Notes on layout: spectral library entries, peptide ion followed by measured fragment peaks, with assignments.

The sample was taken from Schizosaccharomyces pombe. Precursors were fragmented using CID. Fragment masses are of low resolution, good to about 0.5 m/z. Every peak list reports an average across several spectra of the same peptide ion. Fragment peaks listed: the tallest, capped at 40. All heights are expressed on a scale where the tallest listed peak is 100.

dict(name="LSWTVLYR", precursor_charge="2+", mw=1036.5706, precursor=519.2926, data={
    934.5: 4,
    924.5: (9, "y7+"),
    906.3: 7,
    863.4: (4, "b7+"),
    845.3: (3, "b7-H2O+"),
    838.5: (9, "y6+ M+1"),
    837.4: (59, "y6+"),
    819.5: (5, "y6-H2O+"),
    701.4: (3, "b6+ M+1"),
    700.3: (11, "b6+"),
    682.3: (9, "b6-H2O+"),
    652.4: (5, "y5+ M+1"),
    651.4: (39, "y5+"),
    587.2: (16, "b5+"),
    569.2: (20, "b5-H2O+"),
    551.3: (10, "y4+ M+1"),
    550.3: (34, "y4+"),
    510.3: (100, "p-H2O++"),
    503.1: 9,
    501.3: 13,
    492.4: 3,
    488.2: (13, "b4+"),
    470.2: (7, "b4-H2O+"),
    467.7: 3,
    462.5: 5,
    453.9: 6,
    452.2: (6, "y3+ M+1"),
    451.3: (62, "y3+"),
    419.3: (38, "y6++"),
    415.0: 4,
    410.5: 17,
    401.8: 3,
    369.2: (11, "b3-H2O+"),
    338.2: (28, "y2+"),
    298.7: 6,
    281.0: 23,
    201.1: (9, "b2+"),
    175.2: (3, "y1+"),
    173.1: (3, "a2+"),
    159.1: (3, "Imm-W")
})
Reliability: 0.99

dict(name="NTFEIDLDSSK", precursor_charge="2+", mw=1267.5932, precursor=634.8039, data={
    1054.5: (9, "y9+ M+1"),
    1053.5: (50, "y9+"),
    948.4: (4, "b8+"),
    934.5: 5,
    907.4: (7, "y8+ M+1"),
    906.3: (36, "y8+"),
    864.6: 4,
    863.7: 5,
    778.5: (5, "y7+ M+1"),
    777.5: (25, "y7+"),
    748.4: 6,
    668.0: 4,
    664.3: (23, "y6+"),
    625.9: (100, "p-H2O++"),
    623.0: 9,
    622.5: 11,
    620.5: 4,
    619.0: 4,
    616.9: 11,
    616.0: 11,
    613.3: 9,
    608.6: 6,
    607.6: 10,
    605.3: (6, "b5+"),
    604.0: 7,
    599.5: 13,
    598.3: 7,
    595.4: 4,
    592.4: 4,
    587.1: 6,
    583.7: 4,
    568.4: 5,
    549.4: (6, "y5+"),
    527.4: (6, "y9++"),
    492.2: (7, "b4+"),
    474.2: (5, "b4-H2O+"),
    436.3: (6, "y4+"),
    363.2: (5, "b3+"),
    321.2: (4, "y3+"),
    216.1: 8
})
Reliability: 0.99

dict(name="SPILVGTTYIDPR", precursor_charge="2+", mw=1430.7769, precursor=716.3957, data={
    1161.6: (18, "b11+ M+1"),
    1160.5: (100, "b11+"),
    1142.6: (24, "b11-H2O+"),
    1134.6: (8, "y10+"),
    1046.5: (8, "b10+ M+1"),
    1045.5: (36, "b10+"),
    1027.5: 13,
    1021.6: (28, "y9+"),
    932.5: (10, "b9+"),
    923.6: (9, "y8+ M+1"),
    922.5: (80, "y8+"),
    914.4: 13,
    904.5: (8, "y8-H2O+ or a9+"),
    865.5: (18, "y7+"),
    769.5: (8, "b8+"),
    764.4: (14, "y6+"),
    751.5: (10, "b8-H2O+"),
    707.5: 19,
    706.7: 33,
    704.6: 15,
    703.5: 10,
    702.3: 9,
    698.3: 31,
    697.7: 12,
    693.9: 9,
    689.8: 11,
    689.2: 11,
    685.2: 8,
    683.6: 8,
    681.6: 8,
    680.8: 29,
    679.2: 11,
    674.1: 9,
    664.5: (16, "y5+ M+1"),
    663.5: (85, "y5+"),
    567.3: (8, "b6+"),
    510.4: (28, "b5+"),
    411.3: (12, "b4+"),
    387.3: (9, "y3+"),
    272.2: (84, "y2+")
})
Reliability: 0.99

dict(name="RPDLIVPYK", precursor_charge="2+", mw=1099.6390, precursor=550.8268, data={
    972.5: 3,
    955.6: (10, "b8+ M+1"),
    954.5: (22, "b8+"),
    944.5: (3, "y8+"),
    926.5: 4,
    848.5: (4, "y7+ M+1"),
    847.5: (9, "y7+"),
    830.5: (4, "y7-NH3+"),
    733.5: (6, "y6+ M+1"),
    732.5: (17, "y6+"),
    695.5: (29, "b6+ M+1"),
    694.4: (100, "b6+"),
    677.5: 4,
    676.4: (5, "b6-H2O+"),
    667.5: 4,
    666.5: 12,
    596.5: (4, "b5+ M+1"),
    595.4: (18, "b5+"),
    542.5: 14,
    541.7: (28, "p-H2O++"),
    538.1: 3,
    537.3: 3,
    533.3: 7,
    532.6: 7,
    529.4: 4,
    521.3: 5,
    515.3: 3,
    506.3: (7, "y4+"),
    482.3: (4, "b4+"),
    408.3: (9, "y3+ M+1"),
    407.3: (54, "y3+"),
    389.3: (5, "y3-H2O+"),
    369.2: (19, "b3+"),
    351.2: (3, "b3-H2O+"),
    310.2: (5, "y2+"),
    261.2: 7,
    254.2: (10, "b2+"),
    253.2: 10,
    233.2: 8,
    221.0: 5
})
Reliability: 0.99